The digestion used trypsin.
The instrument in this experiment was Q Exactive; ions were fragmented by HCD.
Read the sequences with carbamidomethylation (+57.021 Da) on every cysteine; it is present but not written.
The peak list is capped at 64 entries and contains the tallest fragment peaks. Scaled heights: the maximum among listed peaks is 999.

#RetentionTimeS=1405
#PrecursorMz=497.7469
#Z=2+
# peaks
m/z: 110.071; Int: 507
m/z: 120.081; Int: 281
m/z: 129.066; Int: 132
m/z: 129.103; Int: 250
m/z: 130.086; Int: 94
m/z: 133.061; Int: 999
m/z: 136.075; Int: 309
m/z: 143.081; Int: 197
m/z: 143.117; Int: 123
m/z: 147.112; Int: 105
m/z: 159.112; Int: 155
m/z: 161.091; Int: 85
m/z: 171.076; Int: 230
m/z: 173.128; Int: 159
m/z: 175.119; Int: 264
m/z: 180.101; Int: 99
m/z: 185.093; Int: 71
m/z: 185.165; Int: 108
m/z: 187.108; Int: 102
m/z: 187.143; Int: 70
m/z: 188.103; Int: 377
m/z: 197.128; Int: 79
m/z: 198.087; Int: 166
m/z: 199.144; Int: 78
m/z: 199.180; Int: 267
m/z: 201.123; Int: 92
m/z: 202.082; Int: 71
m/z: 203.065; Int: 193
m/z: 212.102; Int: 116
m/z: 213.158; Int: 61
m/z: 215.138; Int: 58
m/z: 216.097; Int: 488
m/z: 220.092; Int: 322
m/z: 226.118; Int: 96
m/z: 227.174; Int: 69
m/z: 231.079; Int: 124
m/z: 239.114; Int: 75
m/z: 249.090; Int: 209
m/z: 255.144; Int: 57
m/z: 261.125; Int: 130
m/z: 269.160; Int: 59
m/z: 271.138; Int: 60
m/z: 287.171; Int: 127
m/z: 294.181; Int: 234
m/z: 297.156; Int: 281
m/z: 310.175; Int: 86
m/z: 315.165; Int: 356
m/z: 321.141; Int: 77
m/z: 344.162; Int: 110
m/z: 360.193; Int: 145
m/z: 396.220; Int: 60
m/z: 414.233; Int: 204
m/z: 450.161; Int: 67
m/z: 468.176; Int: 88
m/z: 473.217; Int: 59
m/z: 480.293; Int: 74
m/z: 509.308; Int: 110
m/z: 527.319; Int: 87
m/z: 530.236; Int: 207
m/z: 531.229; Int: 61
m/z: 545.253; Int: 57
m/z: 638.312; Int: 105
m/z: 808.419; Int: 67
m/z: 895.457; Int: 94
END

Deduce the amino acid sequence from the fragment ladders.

The precursor at m/z 497.7469 with charge 2+ has a neutral mass of 993.479 Da.

The y series is read from the C-terminus and starts from water plus a proton (19.018):
y1 133.061: +114.043 = N
y2 220.092: +87.031 = S
y3 321.141: +101.049 = T
y4 468.176: +147.035 = M(+15.99)
From the final y ion to the full peptide (MH+): 526.31 = a stretch that the mass alone does not identify

b series read N-terminus first; origin at a proton (1.007):
b2 216.097: +215.090 = possibly N + T, or Q + S (order not shown)
b3 315.165: +99.068 = V
b4 414.233: +99.068 = V
b5 527.319: +113.086 = L/I

These singly charged ions give only part of the sequence: [215.090 Da]VVLM[Oxidation]TSN. L is written for L/I.

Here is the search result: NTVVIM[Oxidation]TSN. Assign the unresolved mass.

NT weighs 215.091, for the gap of 215.090.
The whole peptide comes to 993.480 Da, against 993.479 measured.

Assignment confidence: 99%
Assigned peaks:
y_1 133.061
a_2 188.103
b_2-H2O 198.087
y_2-H2O 202.082
y_2-NH3 203.065
b_2 216.097
y_2 220.092
a_3 287.171
b_3-H2O 297.156
b_3 315.165
y_3 321.141
internal VIM[Oxidation] 360.193
b_4-H2O 396.220
b_4 414.233
y_4-H2O 450.161
y_4 468.176
b_5-H2O 509.308
b_5 527.319